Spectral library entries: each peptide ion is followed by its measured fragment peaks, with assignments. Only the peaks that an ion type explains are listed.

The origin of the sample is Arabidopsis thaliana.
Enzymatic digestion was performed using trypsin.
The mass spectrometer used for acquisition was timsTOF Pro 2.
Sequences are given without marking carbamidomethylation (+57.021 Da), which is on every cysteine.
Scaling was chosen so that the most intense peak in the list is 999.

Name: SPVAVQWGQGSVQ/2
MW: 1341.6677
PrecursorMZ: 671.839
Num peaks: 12
355.198 337 b4
454.259 225 b5
582.319 310 b6
663.319 640 precursor-NH3 2+
744.331 234 y7-NH3
761.355 428 y7
768.405 630 b7
1079.518 402 b11-H2O
1097.537 558 b11
1178.588 467 b12-H2O
1179.591 507 b12-NH3
1196.601 999 b12
Confidence: near certain

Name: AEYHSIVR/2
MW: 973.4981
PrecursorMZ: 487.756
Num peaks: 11
387.274 23 y3
387.720 47 y6 2+
474.302 304 y4
479.248 40 precursor-NH3 2+
611.367 123 y5
701.312 24 b6
757.390 21 y6-NH3
774.420 46 y6
800.397 26 b7
885.463 24 y7-H2O
974.505 999 precursor
Confidence: near certain

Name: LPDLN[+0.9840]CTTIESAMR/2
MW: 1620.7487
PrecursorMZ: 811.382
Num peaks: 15
298.177 16 a3
326.169 16 b3
439.252 18 b4
554.286 53 b5
592.259 18 y10 2+
696.293 21 b6-H2O
706.308 25 y12 2+
746.333 25 y13-NH3 2+
807.398 41 y7
908.448 21 y8
1011.477 16 b9-H2O
1183.509 38 y10
1296.589 17 y11
1508.667 178 y13
1621.751 999 precursor
Confidence: near certain